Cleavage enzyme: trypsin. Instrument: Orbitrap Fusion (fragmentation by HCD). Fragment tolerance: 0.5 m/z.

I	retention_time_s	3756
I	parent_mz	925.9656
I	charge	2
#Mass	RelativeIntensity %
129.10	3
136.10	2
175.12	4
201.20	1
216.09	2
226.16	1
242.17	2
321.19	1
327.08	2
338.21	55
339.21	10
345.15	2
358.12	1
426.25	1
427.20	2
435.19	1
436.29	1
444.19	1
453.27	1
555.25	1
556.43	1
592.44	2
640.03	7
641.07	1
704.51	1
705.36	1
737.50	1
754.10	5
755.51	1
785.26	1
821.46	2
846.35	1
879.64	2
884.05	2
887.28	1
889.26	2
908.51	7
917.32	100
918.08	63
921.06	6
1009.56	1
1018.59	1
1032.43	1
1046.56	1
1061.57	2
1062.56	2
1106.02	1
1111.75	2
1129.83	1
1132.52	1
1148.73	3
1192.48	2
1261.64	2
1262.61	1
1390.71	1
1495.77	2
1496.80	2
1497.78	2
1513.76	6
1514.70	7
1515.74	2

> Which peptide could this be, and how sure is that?
* QSEVESIQEVLRDYR (prob. 0.99)

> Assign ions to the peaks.
175.12 y1 | 338.21 y2 | 640.03 y10++ | 754.10 y12++ | 917.32 precursor-H2O++ | 1061.57 y8-NH3 | 1062.56 y8-NH3 isotope | 1261.64 y10-NH3 | 1262.61 y10-NH3 isotope | 1513.76 b13

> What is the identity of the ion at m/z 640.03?
The ion y10++ gives the peak at m/z 640.03; it corresponds to the last 10 residues (SIQEVLRDYR), charge 2+.

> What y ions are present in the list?
y1, y2, y10 and y12.